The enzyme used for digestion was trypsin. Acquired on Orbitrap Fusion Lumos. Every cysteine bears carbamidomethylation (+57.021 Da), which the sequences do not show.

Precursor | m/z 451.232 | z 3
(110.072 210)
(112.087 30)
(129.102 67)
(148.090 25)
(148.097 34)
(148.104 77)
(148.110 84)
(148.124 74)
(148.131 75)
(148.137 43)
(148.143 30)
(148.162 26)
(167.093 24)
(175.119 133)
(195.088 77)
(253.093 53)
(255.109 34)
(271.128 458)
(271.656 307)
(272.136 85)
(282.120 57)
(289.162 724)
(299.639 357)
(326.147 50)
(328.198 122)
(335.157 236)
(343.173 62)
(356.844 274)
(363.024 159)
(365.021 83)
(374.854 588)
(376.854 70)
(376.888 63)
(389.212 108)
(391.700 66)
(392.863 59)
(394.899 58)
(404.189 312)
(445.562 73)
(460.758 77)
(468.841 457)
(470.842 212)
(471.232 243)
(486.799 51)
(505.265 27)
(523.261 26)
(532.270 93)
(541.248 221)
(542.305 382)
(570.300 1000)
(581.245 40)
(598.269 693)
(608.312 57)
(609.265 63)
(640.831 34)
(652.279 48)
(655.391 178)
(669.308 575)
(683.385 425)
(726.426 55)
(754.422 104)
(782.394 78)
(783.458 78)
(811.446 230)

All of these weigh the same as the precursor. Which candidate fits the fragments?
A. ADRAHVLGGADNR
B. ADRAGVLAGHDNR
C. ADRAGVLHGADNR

Answer B: ADRAGVLAGHDNR. Matched b and y ions by option: 7 for A, 20 for B and 14 for C.

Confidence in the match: 0.99
Fragment assignments:
imm(H): 110.072
imm(R-NH3): 112.087
GH-CO internal: 167.093
y1: 175.119
GH internal: 195.088
HD internal: 253.093
y4++: 271.128
y2-NH3: 272.136
y2: 289.162
y5++: 299.639
b3-NH3: 326.147
y6++: 335.157
b3: 343.173
y11+++: 389.212
y7++: 391.700
y3: 404.189
p-NH3+++: 445.562
b5: 471.232
y10++: 505.265
b11-H2O++: 523.261
b11++: 532.270
y4: 541.248
a6: 542.305
b6: 570.300
y5-NH3: 581.245
y5: 598.269
y12++: 640.831
y6-NH3: 652.279
a7: 655.391
y6: 669.308
b7: 683.385
a8: 726.426
b8: 754.422
y7: 782.394
b9: 811.446